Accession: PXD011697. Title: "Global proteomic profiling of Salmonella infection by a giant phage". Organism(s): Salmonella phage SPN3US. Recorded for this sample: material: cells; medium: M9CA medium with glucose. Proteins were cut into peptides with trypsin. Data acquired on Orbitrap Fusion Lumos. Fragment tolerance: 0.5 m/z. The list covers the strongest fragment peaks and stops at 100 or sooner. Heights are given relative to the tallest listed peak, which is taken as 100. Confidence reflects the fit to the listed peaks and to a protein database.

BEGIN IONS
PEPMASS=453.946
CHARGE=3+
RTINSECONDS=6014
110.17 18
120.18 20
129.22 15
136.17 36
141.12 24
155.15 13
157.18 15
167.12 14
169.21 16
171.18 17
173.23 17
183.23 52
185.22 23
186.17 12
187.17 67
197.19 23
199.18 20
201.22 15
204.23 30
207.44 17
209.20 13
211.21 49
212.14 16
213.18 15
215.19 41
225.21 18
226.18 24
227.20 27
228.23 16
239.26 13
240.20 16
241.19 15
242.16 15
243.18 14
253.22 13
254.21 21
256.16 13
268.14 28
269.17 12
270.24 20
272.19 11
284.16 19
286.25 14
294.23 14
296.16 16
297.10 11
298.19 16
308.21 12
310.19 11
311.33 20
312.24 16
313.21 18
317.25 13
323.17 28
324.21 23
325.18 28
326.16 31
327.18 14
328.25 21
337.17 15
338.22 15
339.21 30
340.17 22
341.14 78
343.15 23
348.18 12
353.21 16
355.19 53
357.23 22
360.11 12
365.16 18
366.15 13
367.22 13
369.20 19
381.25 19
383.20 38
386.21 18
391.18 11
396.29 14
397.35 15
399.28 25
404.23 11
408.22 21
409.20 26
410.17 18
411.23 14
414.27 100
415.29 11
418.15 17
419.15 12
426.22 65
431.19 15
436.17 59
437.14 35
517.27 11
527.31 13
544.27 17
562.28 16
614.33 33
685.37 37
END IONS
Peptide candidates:
1. TLLAYIASLPLGK [99%]
Backbone bonds with an ion: 10 of 12
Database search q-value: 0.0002
Organism: Salmonella phage
Observed mass: 1358.816 Da
Order taken from the database: T1-L2, G12-K13
Assignments:
136.17	Imm-Y
187.17	a2
204.23	y2
215.19	b2
317.25	y3
328.25	b3
399.28	b4
414.27	y4
415.29	y4 iso1
527.31	y5
562.28	b5
614.33	y6
685.37	y7